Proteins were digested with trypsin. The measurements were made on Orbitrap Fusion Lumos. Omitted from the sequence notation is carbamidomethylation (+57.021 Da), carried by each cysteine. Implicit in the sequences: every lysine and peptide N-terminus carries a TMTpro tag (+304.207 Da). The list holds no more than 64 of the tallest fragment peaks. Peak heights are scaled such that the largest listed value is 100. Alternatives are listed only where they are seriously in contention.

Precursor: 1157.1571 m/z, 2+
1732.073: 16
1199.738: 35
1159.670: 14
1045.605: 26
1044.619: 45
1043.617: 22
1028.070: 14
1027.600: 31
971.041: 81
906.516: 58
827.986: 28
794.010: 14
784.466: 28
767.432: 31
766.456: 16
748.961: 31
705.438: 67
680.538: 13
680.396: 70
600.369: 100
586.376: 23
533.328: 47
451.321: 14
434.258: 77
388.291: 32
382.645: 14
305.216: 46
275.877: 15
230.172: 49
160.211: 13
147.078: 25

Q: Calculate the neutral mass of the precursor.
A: Result 2312.300 Da; calc: (m/z − 1.00728) × 2.

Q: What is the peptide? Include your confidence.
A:
1. EVFSKPISWEELLQ [99%]

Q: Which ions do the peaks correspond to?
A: y1 = 147.078 | cleaved tag = 305.216 | b1 = 434.258 | b2 = 533.328 | b3 = 680.396 | b7 2+ = 705.438 | b8 2+ = 748.961 | b4 = 767.432 | b10 2+ = 906.516 | b11 2+ = 971.041 | b5 = 1199.738

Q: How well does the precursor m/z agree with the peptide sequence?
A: A theoretical m/z of 1157.1529 puts the error at +3.6 ppm.

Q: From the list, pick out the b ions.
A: b1, b2, b3, b4, b5, b7, b8, b10 and b11.

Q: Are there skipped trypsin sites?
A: No.